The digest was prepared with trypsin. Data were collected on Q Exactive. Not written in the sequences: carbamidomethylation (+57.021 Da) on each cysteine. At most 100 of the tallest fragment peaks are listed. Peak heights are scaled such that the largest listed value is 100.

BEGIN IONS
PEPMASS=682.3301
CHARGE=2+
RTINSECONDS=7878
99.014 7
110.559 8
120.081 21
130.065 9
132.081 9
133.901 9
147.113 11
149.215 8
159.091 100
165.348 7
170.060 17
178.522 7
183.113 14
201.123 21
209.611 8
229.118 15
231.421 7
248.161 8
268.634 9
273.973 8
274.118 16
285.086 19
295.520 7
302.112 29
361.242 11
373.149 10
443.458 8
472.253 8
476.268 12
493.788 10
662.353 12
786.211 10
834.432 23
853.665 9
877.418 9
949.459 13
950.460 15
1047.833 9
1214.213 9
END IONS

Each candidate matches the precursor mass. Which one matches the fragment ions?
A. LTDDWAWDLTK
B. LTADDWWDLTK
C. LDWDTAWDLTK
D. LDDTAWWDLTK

Option C. Count the b and y ions that match: 5 for A, 5 for B, 8 for C and 6 for D.

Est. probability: 99%
Annotation: 147.113 y1, 159.091 immonium W, 201.123 a2, 229.118 b2, 248.161 y2, 274.118 internal-DW-CO, 302.112 internal-DW, 361.242 y3, 373.149 internal-AWD, 476.268 y4, 662.353 y5, 834.432 y7, 949.459 y8, 950.460 y8 iso1